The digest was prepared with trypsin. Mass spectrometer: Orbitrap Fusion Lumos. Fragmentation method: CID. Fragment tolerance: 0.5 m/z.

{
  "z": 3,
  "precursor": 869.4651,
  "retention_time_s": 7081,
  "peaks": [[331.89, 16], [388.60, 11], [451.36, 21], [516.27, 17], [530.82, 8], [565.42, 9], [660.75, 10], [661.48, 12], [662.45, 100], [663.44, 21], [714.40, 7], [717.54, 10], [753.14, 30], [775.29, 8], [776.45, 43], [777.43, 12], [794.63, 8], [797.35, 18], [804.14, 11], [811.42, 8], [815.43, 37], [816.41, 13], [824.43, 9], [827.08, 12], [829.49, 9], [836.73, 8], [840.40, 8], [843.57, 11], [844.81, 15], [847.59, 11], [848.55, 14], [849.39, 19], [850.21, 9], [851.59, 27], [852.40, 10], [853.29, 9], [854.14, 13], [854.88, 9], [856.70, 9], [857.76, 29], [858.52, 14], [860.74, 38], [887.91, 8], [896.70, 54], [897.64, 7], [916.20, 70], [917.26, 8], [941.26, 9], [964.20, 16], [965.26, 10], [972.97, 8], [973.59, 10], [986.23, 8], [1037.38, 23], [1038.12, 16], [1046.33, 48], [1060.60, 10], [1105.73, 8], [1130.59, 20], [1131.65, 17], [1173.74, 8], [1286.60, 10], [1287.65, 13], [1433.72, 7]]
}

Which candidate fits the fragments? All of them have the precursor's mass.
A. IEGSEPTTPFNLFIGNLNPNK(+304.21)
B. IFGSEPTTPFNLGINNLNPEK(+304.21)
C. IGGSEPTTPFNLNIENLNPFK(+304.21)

Candidate A: IEGSEPTTPFNLFIGNLNPNK(+304.21).

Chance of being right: 0.99
Explained peaks: 331.89 y3^2; 451.36 y1; 516.27 b5; 565.42 y2; 662.45 y3; 663.44 y3 13C; 714.40 b7; 717.54 b13^2 or y10^2; 776.45 y4; 777.43 y4 13C; 797.35 b8-H2O; 815.43 b8; 816.41 b8 13C; 896.70 y13^2; 916.20 b17^2; 964.20 b18-H2O^2; 972.97 b18^2; 1046.33 y16^2; 1060.60 y7; 1173.74 y8; 1286.60 b12; 1433.72 b13